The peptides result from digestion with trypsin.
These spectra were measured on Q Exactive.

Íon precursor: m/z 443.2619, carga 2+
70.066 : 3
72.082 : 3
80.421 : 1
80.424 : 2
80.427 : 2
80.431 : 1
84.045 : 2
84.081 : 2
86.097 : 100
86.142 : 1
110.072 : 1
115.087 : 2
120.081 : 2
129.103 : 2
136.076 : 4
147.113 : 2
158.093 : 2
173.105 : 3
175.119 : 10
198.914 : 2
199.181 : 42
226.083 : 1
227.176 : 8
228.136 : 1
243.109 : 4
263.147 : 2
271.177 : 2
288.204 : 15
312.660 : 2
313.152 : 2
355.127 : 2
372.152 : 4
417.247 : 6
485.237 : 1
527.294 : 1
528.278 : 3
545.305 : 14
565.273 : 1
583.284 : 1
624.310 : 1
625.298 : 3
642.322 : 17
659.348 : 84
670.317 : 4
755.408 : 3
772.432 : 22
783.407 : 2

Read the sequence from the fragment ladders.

The precursor m/z of 443.2619 at charge 2+ translates to a neutral mass of 884.509 Da.

y series, reading in from the C-terminus, initial value water plus a proton (19.018):
y1 175.119: +156.101 = R
y2 288.204: +113.085 = L/I
y3 417.247: +129.043 = E
y4 545.305: +128.058 = Q
y5 659.348: +114.043 = N
y6 772.432: +113.084 = L/I
Subtracting the last y ion from MH+: 113.08 = L/I

The matched peptide reads LLNQELR and has a calculated mass of 884.508 Da. The ladders do not distinguish L from I.

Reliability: 0.99
Matched peaks: immonium L/I (86.097), y5 (659.348), a2 (199.181), y6 (772.432), y5-NH3 (642.322), y2 (288.204), y4 (545.305), y1 (175.119), b2 (227.176), y3 (417.247), int NQE (372.152), int NQ (243.109), y6-NH3 (755.408), y4-NH3 (528.278), y1-NH3 (158.093), y2-NH3 (271.177), immonium E-H2O (84.045), int LNQE (485.237), int LN (228.136), y4-H2O (527.294)